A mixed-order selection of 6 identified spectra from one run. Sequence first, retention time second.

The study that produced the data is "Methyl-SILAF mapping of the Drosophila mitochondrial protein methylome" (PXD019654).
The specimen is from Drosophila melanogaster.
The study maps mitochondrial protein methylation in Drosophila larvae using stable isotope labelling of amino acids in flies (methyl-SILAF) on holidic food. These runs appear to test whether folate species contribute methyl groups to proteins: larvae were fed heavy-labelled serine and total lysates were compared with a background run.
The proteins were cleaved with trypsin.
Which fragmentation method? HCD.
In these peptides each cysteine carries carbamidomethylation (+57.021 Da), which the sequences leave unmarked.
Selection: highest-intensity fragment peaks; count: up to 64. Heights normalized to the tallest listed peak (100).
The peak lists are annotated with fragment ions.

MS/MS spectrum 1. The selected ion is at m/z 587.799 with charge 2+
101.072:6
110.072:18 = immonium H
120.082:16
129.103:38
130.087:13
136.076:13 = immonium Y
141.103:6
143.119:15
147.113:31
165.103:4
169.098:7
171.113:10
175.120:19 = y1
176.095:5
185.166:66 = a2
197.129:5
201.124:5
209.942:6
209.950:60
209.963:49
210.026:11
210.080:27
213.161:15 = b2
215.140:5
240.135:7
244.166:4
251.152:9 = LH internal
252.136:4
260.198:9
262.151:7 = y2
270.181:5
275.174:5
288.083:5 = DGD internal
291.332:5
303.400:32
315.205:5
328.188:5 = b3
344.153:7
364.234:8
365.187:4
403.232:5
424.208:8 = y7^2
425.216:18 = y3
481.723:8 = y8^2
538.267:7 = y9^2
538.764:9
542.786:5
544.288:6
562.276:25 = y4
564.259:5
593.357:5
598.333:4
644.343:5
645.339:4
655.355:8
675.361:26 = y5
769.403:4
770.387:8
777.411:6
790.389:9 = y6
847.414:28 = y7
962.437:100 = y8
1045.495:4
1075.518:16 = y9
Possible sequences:
1. VLDGDLHYSR: secure
RT (min): 68.4

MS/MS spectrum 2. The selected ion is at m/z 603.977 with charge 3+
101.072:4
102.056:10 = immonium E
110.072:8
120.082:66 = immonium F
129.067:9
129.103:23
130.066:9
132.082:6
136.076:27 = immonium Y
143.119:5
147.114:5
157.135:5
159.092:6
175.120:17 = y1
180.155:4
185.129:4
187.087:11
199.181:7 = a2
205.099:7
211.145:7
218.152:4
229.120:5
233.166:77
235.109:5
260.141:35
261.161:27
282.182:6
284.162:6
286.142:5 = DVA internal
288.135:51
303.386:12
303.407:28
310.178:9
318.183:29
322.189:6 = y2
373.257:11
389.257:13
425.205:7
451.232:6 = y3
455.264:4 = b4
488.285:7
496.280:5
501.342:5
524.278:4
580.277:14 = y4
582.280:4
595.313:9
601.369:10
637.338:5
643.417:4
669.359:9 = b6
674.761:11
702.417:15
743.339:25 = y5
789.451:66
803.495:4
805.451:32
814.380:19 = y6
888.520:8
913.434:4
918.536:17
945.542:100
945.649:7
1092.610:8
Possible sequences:
1. IINNVDIDVAYEEFR: secure
RT (min): 122.7

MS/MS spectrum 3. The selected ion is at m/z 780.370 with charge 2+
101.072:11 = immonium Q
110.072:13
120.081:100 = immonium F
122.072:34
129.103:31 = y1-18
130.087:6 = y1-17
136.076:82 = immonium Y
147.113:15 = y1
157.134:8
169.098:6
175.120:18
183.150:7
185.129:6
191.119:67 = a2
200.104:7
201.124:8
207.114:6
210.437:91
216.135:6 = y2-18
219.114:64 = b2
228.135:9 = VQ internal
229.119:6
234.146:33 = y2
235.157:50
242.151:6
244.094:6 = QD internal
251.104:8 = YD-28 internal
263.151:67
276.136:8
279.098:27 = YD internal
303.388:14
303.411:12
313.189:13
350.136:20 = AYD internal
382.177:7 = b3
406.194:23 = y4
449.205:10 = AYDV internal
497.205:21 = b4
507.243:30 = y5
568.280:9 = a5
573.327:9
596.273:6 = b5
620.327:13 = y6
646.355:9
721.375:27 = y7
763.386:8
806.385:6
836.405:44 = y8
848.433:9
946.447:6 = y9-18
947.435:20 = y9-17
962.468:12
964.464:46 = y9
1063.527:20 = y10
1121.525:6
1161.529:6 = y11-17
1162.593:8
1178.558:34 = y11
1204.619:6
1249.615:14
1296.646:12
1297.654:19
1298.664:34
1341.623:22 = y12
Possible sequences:
1. FAYDVQDTLTGDSK: secure
RT (min): 96.2

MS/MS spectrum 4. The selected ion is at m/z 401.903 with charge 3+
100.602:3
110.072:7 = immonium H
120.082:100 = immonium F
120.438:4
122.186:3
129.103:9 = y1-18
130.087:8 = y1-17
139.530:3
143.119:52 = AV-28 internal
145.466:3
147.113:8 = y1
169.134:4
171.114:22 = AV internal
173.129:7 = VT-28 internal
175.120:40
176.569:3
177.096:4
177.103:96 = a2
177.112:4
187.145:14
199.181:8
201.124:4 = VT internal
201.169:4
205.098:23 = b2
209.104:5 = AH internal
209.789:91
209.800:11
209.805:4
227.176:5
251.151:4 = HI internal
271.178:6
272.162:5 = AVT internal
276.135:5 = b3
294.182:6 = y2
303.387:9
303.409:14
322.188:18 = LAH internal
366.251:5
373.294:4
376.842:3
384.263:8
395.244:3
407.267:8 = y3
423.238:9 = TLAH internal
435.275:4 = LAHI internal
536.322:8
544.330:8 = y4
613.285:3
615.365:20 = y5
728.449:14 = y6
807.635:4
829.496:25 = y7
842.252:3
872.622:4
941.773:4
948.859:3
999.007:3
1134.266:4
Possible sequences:
1. GFAVTLAHIFK: secure
RT (min): 125.4

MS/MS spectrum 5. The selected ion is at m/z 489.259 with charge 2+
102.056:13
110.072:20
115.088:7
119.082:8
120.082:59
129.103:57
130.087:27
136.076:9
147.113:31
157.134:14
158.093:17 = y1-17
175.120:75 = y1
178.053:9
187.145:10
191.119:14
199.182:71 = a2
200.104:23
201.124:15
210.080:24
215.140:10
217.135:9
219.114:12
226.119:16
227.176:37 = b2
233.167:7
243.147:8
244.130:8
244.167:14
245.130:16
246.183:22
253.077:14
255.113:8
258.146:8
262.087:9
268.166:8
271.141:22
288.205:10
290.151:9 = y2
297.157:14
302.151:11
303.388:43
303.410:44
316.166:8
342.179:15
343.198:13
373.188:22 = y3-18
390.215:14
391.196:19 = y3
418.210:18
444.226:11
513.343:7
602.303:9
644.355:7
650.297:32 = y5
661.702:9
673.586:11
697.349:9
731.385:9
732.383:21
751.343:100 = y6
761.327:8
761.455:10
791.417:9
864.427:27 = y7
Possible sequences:
1. ILTCVTDR: secure
RT (min): 65.1

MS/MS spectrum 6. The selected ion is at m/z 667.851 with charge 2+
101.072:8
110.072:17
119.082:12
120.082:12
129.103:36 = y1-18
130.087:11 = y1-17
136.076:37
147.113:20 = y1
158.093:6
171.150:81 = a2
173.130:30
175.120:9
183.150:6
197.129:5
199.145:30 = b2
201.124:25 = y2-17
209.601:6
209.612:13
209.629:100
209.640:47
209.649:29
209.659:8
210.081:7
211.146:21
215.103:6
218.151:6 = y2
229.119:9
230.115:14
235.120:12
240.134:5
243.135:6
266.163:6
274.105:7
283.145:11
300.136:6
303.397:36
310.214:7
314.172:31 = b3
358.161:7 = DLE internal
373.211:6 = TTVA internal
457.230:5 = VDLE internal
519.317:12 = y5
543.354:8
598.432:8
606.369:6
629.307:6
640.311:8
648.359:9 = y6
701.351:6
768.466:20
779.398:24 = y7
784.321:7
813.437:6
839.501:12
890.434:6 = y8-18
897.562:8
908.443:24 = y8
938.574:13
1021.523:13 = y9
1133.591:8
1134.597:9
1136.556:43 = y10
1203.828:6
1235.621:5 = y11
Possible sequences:
1. VVDLEMETTVAK: secure
RT (min): 90.5